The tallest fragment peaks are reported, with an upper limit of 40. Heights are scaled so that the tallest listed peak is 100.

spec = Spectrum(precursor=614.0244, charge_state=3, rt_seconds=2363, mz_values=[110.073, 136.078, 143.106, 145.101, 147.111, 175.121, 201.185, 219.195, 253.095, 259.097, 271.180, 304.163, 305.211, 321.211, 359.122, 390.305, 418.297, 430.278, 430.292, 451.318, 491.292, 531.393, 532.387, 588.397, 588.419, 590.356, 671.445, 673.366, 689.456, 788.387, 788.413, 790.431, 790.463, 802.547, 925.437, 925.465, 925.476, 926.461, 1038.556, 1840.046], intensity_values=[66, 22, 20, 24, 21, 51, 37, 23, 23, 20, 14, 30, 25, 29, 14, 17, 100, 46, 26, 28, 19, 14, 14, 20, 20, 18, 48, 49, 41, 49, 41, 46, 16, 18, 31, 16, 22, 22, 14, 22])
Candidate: (+304.21)-LLGTILHDQDAALR
How sure: 0.99
Formula: C74[13C]7H138N23[15N]O24 | Intensity explained: 52% | Bond coverage: 9 of 13 | Measured neutral mass: 1839.051 Da
Interpreted peaks: {"b1+": 418.297, "imm. H": 110.073, "y1+": 175.121, "y7+": 788.387, "y6+": 673.366, "b4-H2O+": 671.445, "y4+": 430.278, "b4+": 689.456, "y8+": 925.437, "whole tag": 305.211, "internal HD": 253.095, "b3+": 588.397, "b5+": 802.547, "a1+": 390.305, "y2-NH3+": 271.180, "internal DQD": 359.122}

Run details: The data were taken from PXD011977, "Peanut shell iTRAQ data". The sample comes from Arachis hypogaea. Sample details: run type: fraction series; material: shell; extract: high-pH reversed-phase peptide fraction; itraq channels: mixed treatment conditions. The peptides come from proteins digested with trypsin. Spectra were acquired on TripleTOF 5600.